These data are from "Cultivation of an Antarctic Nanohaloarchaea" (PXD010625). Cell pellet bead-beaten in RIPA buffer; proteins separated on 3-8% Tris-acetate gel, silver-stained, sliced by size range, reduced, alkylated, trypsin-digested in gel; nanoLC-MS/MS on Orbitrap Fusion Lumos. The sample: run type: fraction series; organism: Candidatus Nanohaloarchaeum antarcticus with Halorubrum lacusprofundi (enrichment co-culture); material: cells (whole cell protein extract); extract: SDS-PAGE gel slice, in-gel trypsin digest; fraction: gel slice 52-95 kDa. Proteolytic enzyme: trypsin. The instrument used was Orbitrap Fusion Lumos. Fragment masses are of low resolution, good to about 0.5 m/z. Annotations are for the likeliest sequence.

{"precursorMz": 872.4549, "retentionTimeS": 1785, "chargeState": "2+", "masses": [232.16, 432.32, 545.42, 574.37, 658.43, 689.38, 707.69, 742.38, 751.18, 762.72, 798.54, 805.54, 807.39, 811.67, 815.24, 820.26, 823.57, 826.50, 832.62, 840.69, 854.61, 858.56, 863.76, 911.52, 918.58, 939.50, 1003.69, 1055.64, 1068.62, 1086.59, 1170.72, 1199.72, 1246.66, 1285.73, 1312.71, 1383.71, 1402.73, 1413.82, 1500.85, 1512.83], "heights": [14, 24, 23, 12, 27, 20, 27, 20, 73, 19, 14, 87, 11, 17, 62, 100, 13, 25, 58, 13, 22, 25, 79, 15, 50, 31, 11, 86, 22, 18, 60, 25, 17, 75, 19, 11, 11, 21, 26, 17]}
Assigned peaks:
- y2, 232.16
- y4, 432.32
- y5, 545.42
- y6, 658.43
- y7, 805.54
- y8, 918.58
- y9, 1055.64
- y10, 1170.72
- y11, 1285.73
- y12, 1413.82
- y12^2, 707.69
- y13, 1500.85
- y13^2, 751.18
- y14^2, 815.24
- b5, 574.37
- b6, 689.38
- b7, 826.50
- b8, 939.50
- b9, 1086.59
- b10, 1199.72
- b11, 1312.71
- b12, 1383.71
- b13, 1512.83
- b9-H2O, 1068.62
- a8, 911.52
- precursor-H2O^2, 863.76
Peptide: DKSKDDHLFLLAEGR (confidence 0.99)
Formula: C76H122N22O25 | Calculated monoisotopic mass: 1742.8951 Da | Matched intensity: 73% | Precursor neutral mass: 1742.895 Da | Residues whose order the peaks leave open: G14-R15